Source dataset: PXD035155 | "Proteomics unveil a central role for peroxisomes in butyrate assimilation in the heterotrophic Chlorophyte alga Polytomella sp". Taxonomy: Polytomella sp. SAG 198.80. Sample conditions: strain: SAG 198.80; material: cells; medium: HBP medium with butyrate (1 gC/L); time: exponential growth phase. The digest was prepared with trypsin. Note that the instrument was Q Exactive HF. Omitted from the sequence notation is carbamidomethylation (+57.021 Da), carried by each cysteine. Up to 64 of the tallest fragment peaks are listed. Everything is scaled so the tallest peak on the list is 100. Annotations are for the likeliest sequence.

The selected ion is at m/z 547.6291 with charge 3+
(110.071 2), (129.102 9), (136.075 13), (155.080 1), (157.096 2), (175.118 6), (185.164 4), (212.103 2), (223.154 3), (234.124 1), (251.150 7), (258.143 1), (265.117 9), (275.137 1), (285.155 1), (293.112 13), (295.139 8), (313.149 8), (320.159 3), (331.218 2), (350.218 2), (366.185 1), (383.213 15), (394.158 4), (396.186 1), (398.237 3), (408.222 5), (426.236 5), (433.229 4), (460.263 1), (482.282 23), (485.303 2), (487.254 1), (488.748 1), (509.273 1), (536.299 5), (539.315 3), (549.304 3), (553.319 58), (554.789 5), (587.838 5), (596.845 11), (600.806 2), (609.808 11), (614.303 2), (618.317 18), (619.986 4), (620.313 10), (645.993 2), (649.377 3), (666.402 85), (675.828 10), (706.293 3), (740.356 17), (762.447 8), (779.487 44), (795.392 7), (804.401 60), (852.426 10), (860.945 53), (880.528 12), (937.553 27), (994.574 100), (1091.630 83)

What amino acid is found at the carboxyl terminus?
R = arginine.

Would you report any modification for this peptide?
Negative.

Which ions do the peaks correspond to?
175.118 y1 +R | 383.213 y3 +AH | 482.282 y4 +V | 553.319 y5 +A | 666.402 y6 +L | 779.487 y7 +I | 880.528 y8 +T | 937.553 y9 +G | 994.574 y10 +G | 1091.630 y11 +P | 596.845 y12++ +T | 157.096 b2 +GV | 320.159 b3 +Y | 366.185 y3-NH3 | 649.377 y6-NH3 | 587.838 y12-H2O++ | 129.102 a2 | 155.080 int. PG | 212.103 int. PGG | 265.117 int. YE-CO | 293.112 int. YE | 313.149 int. TPGG | 394.158 int. YET | 426.236 int. PGGTI | 539.315 int. PGGTIL | 110.071 immonium H | 136.075 immonium Y

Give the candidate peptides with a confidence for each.
#1 GVYETPGGTILAVAHR - 99%

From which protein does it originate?
argininosuccinate synthase (PPAR00522_LOCUS6991, A0A7S0YDN8, Polytomella parva), residues 314 to 329; it is shared, with other genes numbering 1.

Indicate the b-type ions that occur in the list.
b2 and b3.